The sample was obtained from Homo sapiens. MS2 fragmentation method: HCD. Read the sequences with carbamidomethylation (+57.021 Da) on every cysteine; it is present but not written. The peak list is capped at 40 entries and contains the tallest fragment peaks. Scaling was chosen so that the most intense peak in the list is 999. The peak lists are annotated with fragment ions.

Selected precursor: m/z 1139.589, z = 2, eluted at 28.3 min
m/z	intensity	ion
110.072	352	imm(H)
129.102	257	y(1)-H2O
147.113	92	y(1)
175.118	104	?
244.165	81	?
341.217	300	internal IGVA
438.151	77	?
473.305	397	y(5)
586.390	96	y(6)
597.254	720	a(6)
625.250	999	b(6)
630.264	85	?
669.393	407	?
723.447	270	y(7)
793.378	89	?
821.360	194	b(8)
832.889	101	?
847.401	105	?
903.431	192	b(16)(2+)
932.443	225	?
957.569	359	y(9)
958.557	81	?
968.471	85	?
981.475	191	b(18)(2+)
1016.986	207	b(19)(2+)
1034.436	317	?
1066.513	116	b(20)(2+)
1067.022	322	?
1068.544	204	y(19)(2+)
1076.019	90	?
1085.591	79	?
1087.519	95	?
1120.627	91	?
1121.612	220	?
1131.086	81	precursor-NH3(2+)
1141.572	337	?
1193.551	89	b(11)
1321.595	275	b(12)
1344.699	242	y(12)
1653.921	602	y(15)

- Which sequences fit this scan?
  AAQCGHPVLCVQPHHIGVAVK (almost certain)

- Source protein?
  Nuclear factor 1 C-type (NFIC, P08651), residues 154 to 174.

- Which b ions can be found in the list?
  b6, b8, b11, b12, b16, b18, b19 and b20.

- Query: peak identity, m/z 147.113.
  m/z 147.113 is identified as y(1), representing the last residue (K), charge 1+.